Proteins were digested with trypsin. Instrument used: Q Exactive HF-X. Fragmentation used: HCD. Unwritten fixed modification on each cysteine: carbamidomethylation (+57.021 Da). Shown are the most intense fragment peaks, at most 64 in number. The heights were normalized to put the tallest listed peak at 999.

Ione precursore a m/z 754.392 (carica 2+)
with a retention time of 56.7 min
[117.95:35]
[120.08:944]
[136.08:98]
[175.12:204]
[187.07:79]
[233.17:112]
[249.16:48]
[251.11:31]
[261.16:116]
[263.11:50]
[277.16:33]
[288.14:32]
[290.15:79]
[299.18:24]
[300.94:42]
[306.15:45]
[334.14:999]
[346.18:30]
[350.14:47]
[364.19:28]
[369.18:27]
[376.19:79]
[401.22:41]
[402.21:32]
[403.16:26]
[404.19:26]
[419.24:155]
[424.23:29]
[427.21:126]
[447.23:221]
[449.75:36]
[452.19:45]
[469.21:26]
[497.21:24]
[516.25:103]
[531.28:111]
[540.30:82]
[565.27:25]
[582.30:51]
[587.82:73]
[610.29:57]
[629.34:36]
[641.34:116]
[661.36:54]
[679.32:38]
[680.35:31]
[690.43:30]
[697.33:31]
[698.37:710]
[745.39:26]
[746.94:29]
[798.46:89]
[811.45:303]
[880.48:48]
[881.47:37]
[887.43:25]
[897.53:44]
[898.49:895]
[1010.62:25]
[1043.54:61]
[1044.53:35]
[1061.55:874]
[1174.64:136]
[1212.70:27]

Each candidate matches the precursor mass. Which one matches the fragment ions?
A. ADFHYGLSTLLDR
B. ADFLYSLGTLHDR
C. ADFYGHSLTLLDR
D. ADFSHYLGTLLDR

The answer is B. b and y ions matched in the spectrum: 7 for A, 19 for B, 8 for C and 7 for D.

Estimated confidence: 99%
Fragment matches:
mz,ion
120.08,imm. F
136.08,imm. Y
175.12,y1
187.07,b2
233.17,internal-FL-28
249.16,internal-LY-28
251.11,internal-YS
261.16,internal-FL
263.11,internal-DF
277.16,internal-LY
290.15,y2
306.15,a3
334.14,b3
346.18,internal-LYS-18
364.19,internal-LYS
376.19,internal-DFL
419.24,a4
424.23,internal-FLY
427.21,y3
447.23,b4
449.75,y8^2
531.28,y9^2
540.30,y4
582.30,a5
587.82,y10^2
610.29,b5
641.34,y5
661.36,y11^2
679.32,b6-18
680.35,y6-18
697.33,b6
698.37,y6
811.45,y7
880.48,y8-18
898.49,y8
1043.54,y9-18
1044.53,y9-17
1061.55,y9
1174.64,y10